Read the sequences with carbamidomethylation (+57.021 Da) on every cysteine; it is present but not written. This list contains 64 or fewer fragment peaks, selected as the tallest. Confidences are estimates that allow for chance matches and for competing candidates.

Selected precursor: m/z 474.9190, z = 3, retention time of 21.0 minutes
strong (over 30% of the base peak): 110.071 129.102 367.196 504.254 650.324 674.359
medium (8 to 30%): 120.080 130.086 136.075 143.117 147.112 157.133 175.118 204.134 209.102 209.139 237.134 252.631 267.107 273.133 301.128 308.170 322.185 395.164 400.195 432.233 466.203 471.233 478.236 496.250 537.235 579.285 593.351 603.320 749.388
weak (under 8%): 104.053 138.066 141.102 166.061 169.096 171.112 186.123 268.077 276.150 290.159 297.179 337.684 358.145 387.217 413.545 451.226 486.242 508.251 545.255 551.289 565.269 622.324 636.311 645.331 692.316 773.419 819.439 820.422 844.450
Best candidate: LAHEGAAVAVHYGK 99%
Formula: C64H99N19O18
Calculated mass: 1421.7415 Da
Precursor error: -4.5 ppm
Protein's organism: Nitrospira moscoviensis
Residues whose order the peaks leave open: L1-A2
Assignments: y1 147.112, y2 204.134, y3 367.196, y4 504.254, y4^2 252.631, y5 603.320, y6 674.359, y6^2 337.684, y7 773.419, y7^2 387.217, y11^2 551.289, y12^3 413.545, b3 322.185, b4 451.226, b5 508.251, b6 579.285, b7 650.324, b8 749.388, b9 820.422, y1-H2O 129.102, y1-NH3 130.086, y2-H2O 186.123, y4-H2O 486.242, a2 157.133, a7 622.324, int(AV-CO) 143.117, int(AV) 171.112, int(AH) 209.102, int(VH-CO) 209.139, int(VH) 237.134, int(HE) 267.107, int(HY-CO) 273.133, int(HY) 301.128, int(AVH) 308.170, int(AHEG) 395.164, int(VHY) 400.195, int(AVHY) 471.233, imm H 110.071, imm Y 136.075

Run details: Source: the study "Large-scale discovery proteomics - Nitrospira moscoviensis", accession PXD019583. The sample comes from Nitrospira moscoviensis. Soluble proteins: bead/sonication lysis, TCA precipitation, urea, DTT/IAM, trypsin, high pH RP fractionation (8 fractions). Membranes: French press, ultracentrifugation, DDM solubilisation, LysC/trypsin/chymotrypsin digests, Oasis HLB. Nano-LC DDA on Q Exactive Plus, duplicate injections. Sample conditions: run type: fraction series; strain: M-1; genome: NZ_CP011801.1; material: cells; medium: NOB mineral salts medium with nitrite; setting: membrane bioreactor, steady state; extract: soluble protein fraction, high pH reversed-phase fractionated; fraction: high pH fraction 3. The digesting enzyme was trypsin.